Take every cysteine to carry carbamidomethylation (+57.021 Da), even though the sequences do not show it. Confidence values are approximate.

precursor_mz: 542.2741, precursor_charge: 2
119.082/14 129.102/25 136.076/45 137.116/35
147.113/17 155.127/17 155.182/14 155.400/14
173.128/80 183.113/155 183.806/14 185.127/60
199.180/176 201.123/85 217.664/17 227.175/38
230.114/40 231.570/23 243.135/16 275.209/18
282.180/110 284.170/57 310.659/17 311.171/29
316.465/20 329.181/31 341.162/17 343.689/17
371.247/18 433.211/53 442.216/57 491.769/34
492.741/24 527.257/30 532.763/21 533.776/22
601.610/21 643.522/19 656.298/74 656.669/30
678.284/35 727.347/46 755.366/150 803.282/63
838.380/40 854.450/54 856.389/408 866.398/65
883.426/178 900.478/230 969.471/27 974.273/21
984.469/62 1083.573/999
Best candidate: VTQVENEEK[Label:13C(6)15N(2)]
P(correct): 99%
Formula: C38[13C]6H74N10[15N]2O19
Monoisotopic mass: 1082.5335 Da
Matched intensity: 30%
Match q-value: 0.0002
Organism: Homo sapiens
Assignments: 137.116 y1-H2O+ | 155.127 y1+ | 173.128 a2+ | 183.113 b2-H2O+ | 201.123 b2+ | 284.170 y2+ | 311.171 b3-H2O+ | 329.181 b3+ | 433.211 y7-H2O++ | 442.216 y7++ | 492.741 y8++ | 527.257 y4+ | 656.298 y5+ | 755.366 y6+ | 866.398 y7-NH3+ | 883.426 y7+ | 984.469 y8+

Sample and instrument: The sample under study is from Homo sapiens. Conditions of this sample: strain: Jurkat T cells with heavy-labelled Raji B cells; material: PD-1-OST affinity-purified complexes from cell lysate; extract: Strep-Tactin affinity purification. Enzyme: trypsin. Run on Orbitrap Fusion Lumos. These are deconvoluted peaks, so an ion of higher charge, the precursor included, can appear at its 1+ m/z.